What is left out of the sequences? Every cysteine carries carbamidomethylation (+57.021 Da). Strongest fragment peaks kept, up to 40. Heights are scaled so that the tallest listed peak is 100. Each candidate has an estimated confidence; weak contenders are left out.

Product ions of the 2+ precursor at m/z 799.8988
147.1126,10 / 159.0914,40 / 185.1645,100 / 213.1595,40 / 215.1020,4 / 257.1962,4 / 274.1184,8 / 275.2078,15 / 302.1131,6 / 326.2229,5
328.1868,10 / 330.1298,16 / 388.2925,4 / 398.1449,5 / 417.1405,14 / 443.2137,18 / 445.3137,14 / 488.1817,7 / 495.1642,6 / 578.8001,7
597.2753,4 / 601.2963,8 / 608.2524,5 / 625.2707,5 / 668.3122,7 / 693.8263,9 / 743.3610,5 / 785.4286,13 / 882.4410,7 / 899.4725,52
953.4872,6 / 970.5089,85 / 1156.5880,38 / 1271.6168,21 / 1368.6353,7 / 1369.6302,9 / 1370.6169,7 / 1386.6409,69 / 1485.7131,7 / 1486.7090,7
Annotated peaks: 147.1126 y1+ +K; 275.2078 y2+ +K; 388.2925 y3+ +L; 445.3137 y4+ +G; 785.4286 y7+ +D(-h2o)GW; 899.4725 y8+ +N; 970.5089 y9+ +A; 1156.5880 y10+ +W; 578.8001 y10++; 1271.6168 y11+ +D; 1386.6409 y12+ +D; 693.8263 y12++; 1485.7131 y13+ +V; 743.3610 y13++; 213.1595 b2+ +IV; 328.1868 b3+ +D; 443.2137 b4+ +D; 257.1962 y2-H2O+; 882.4410 y8-NH3+; 953.4872 y9-NH3+; 1368.6353 y12-H2O+; 185.1645 a2+; 215.1020 internal VD; 274.1184 internal DW-CO; 302.1131 internal DW; 330.1298 internal VDD; 398.1449 internal D(-h2o)GWG; 417.1405 internal DDW; 159.0914 imm(W); 1369.6302 y12-H2O+ isotope; 1486.7090 y13+ isotope
Possible peptides:
1. IVDDWAND(-h2o)GWGLKK	85%
Modifications: dehydration on D8
Theoretical neutral mass: 1597.7889 Da
Matched intensity: 92%
Bonds covered: 11 of 13
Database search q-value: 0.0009
Protein's organism: Homo sapiens
Measured neutral mass: 1597.783 Da
Order not shown by the fragments: D8-W10

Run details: Sample species: Homo sapiens. Recorded for this sample: material: retinal pigment epithelium, organelle-enriched fraction; clinical group: no AMD (Minnesota Grading System stage 1). The peptides come from proteins digested with trypsin. Note that the instrument was Orbitrap Fusion Lumos.